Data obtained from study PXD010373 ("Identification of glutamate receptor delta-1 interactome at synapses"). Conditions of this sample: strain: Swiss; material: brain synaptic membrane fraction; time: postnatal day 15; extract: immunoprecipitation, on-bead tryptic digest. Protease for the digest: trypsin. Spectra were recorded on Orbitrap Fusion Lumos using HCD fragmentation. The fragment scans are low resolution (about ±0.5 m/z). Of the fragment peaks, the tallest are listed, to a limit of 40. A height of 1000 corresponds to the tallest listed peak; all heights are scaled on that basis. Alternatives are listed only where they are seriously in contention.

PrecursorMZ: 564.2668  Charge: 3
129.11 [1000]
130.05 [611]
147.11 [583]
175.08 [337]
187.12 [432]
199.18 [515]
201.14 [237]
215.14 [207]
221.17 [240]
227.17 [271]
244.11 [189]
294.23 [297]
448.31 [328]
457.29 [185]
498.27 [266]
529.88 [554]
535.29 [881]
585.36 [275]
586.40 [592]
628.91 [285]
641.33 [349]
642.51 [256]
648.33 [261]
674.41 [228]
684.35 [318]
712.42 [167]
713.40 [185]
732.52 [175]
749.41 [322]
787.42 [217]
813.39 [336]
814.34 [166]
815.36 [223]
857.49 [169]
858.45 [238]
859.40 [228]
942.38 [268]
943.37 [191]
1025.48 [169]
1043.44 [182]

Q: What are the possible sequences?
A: ERPDWEETLSAMAR
Est. probability: 99%

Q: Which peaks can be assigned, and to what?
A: y1 at 175.08, y4 at 448.31, b4 at 498.27, y5 at 535.29, y6 at 648.33, b5 at 684.35, y7 at 749.41, b6 at 813.39, b6 isotope at 814.34, b7 at 942.38, b7 isotope at 943.37, b8-H2O at 1025.48, b8 at 1043.44

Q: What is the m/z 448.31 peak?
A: At m/z 448.31 the ion is y4, which denotes the last 4 residues (AMAR), charge 1+.

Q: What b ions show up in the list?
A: b4, b5, b6, b7 and b8.